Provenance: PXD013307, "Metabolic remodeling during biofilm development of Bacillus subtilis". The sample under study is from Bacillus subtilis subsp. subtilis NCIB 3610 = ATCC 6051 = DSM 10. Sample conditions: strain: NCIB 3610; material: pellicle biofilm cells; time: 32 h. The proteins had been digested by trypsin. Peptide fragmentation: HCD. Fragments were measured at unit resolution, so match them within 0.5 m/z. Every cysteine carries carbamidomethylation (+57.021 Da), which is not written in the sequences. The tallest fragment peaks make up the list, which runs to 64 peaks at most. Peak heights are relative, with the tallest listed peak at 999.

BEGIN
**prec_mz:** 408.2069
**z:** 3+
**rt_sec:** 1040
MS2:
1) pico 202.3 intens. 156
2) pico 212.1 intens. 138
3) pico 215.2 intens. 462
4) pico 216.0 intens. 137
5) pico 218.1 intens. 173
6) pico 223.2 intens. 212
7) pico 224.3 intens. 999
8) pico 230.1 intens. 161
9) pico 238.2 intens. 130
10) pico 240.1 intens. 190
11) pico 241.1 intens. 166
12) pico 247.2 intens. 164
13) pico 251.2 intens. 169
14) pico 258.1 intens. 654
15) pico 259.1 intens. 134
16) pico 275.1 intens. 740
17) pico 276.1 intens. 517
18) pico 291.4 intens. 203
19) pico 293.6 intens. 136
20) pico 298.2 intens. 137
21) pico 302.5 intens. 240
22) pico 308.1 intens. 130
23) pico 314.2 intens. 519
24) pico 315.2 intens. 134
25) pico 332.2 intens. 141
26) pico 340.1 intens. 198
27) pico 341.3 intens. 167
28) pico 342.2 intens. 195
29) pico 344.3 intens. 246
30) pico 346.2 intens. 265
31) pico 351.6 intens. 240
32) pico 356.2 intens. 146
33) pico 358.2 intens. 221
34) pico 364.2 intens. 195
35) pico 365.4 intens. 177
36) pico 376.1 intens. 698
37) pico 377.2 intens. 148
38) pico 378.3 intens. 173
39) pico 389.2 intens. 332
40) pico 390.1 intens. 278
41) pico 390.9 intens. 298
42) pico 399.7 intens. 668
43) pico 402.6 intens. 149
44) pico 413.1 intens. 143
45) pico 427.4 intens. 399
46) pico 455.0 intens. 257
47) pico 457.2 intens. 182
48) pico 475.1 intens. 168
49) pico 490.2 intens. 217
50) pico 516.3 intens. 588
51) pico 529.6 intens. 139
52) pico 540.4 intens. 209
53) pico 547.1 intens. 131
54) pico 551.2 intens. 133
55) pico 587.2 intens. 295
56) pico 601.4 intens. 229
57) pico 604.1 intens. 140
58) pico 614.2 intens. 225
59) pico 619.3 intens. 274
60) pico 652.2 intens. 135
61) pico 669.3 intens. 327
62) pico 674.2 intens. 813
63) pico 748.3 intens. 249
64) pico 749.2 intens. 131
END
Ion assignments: 238.2 -> b4²⁺ | 275.1 -> b2 | 276.1 -> y2 | 376.1 -> b3 | 377.2 -> b3 13C | 389.2 -> y3 | 457.2 -> b4-H2O | 475.1 -> b4 or y8²⁺ | 490.2 -> y4 | 619.3 -> y5 | 748.3 -> y6 | 749.2 -> y6 13C
Possible peptides:
1. HHTVEETIEK [almost certain, 99%]
Mods: none
Formula: C52H83N15O19
Precursor mass error: -0.1 ppm
Bond coverage: 7 of 9
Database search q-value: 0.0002
From protein: Oxygen-independent coproporphyrinogen-III oxidase-like protein HemZ (hemZ, Q796V8)
Protein's organism: Bacillus subtilis
Residues the ladder does not order: E9-K10